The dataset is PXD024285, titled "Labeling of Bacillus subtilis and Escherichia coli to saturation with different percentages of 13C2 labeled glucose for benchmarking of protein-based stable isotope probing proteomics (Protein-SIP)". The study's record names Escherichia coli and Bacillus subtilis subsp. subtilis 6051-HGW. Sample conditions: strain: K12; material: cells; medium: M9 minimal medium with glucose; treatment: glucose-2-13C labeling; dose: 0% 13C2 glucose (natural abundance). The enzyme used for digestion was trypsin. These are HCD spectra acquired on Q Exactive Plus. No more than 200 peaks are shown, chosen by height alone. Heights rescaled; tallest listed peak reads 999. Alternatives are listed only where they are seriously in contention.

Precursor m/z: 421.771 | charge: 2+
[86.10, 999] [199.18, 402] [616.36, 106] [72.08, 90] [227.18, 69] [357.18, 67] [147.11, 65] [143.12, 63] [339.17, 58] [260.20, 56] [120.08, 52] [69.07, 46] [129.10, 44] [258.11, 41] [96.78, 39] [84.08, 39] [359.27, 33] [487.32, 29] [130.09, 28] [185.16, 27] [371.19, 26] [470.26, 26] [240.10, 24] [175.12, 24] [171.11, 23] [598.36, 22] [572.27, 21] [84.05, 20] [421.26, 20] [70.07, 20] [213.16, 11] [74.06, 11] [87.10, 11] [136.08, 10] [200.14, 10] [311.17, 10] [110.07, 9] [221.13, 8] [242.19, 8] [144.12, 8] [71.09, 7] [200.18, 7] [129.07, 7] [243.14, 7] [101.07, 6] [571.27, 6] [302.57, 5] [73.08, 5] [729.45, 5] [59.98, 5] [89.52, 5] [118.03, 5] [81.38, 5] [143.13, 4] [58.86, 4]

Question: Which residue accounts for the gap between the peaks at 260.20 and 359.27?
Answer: Between the peaks lies a gap of 99.07, matching valine (V), for which the residue mass is 99.07.

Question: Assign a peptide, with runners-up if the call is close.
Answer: IIEQVLK, probability 99%

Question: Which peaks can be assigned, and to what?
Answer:
72.08 imm. V
73.08 imm. V M+1
84.05 imm. E-H2O
84.08 imm. K-NH3
86.10 imm. L/I
87.10 imm. L/I M+1
101.07 imm. Q
129.10 y1-H2O
130.09 y1-NH3
147.11 y1
185.16 int(VL-CO)
199.18 a2
200.18 a2 M+1
213.16 int(VL)
227.18 b2
240.10 int(EQ-H2O)
242.19 y2-H2O
243.14 int(IE)
258.11 int(EQ)
260.20 y2
339.17 int(EQV-H2O)
357.18 int(EQV)
359.27 y3
371.19 int(IEQ)
470.26 int(IEQV)
487.32 y4
598.36 y5-H2O
616.36 y5
729.45 y6

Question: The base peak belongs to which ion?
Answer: The m/z 86.10 peak is imm. L/I, meaning the immonium ion of leucine or isoleucine.